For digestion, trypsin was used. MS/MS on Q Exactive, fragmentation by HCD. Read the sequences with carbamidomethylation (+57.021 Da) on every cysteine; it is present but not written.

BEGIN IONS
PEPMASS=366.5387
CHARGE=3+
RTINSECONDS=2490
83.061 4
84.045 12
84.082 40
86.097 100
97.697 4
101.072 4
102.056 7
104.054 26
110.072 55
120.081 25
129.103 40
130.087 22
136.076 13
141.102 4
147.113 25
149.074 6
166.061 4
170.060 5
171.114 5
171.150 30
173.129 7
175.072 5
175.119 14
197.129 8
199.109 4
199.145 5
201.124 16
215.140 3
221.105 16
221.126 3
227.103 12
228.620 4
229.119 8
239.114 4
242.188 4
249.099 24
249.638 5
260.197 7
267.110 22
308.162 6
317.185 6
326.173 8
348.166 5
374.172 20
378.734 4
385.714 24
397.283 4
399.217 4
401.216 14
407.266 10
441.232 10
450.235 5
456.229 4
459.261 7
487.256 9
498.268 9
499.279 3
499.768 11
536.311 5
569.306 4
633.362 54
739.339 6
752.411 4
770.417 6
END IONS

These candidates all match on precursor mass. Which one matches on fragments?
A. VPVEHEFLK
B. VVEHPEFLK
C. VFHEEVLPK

Result: B, VVEHPEFLK.

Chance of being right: 99%
Annotation:
- imm(E-H2O), 84.045
- imm(K-NH3), 84.082
- imm(L/I), 86.097
- imm(E), 102.056
- imm(H), 110.072
- imm(F), 120.081
- y1-H2O, 129.103
- y1-NH3, 130.087
- y1, 147.113
- a2, 171.150
- internal-PE-CO, 199.109
- b2, 199.145
- internal-VE-CO, 201.124
- internal-PE, 227.103
- internal-VE, 229.119
- internal-EH-CO, 239.114
- y2-H2O, 242.188
- internal-EH-H2O, 249.099
- y2, 260.197
- internal-EH, 267.110
- y5++, 317.185
- internal-PEF, 374.172
- y6++, 385.714
- y3, 407.266
- y7-H2O++, 441.232
- y7++, 450.235
- internal-PEFL, 487.256
- y8++, 499.768
- y4, 536.311
- y5, 633.362
- y6-H2O, 752.411
- y6, 770.417